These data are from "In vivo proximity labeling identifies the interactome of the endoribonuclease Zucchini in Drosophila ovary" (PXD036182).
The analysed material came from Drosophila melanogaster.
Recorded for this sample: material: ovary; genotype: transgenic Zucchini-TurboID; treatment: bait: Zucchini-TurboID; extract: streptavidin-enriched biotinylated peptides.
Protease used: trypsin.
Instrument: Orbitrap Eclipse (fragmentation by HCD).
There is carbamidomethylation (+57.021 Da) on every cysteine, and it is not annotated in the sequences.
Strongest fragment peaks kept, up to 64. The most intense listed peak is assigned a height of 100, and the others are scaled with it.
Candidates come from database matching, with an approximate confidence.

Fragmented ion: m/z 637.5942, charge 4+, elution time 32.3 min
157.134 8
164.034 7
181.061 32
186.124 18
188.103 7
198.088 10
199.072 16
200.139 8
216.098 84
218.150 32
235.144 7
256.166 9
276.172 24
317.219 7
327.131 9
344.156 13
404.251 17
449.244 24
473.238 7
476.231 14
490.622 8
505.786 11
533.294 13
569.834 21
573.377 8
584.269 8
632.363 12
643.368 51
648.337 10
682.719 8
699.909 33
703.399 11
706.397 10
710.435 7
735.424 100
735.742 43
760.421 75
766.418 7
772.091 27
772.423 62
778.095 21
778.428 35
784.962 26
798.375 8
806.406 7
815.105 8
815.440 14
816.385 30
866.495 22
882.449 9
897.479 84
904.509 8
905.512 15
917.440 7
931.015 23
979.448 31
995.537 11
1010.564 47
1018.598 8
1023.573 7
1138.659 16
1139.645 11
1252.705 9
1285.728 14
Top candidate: SQQSAGKEYVAIFKLHGAVESVAK [0.99]
Modified residues: none
Molecular formula: C114H183N31O35
Calculated monoisotopic mass: 2546.3493 Da
Intensity explained: 73%
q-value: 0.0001
Observed mass: 2546.348 Da
Order not fixed by the main ion series: S1-Q2, G6-K7, A23-K24
Fragment assignments: y2 (218.150), y3 (317.219), y4 (404.251), y5 (533.294), y6 (632.363), y7 (703.399), y8 (760.421), y9 (897.479), y9++ (449.244), y10 (1010.564), y10++ (505.786), y11 (1138.659), y11++ (569.834), y12 (1285.728), y12++ (643.368), y13++ (699.909), y14++ (735.424), y14+++ (490.622), y15++ (784.962), y16++ (866.495), y17++ (931.015), y19++ (1023.573), y19+++ (682.719), y20+++ (706.397), y22+++ (778.095), b2 (216.098), b3 (344.156), b8 (816.385), b9 (979.448), y2-H2O (200.139), b2-H2O (198.088), b2-NH3 (199.072), b3-NH3 (327.131), b8-H2O (798.375), a2 (188.103), internal GK (186.124), internal FK (276.172), y22+++ isotope (778.428)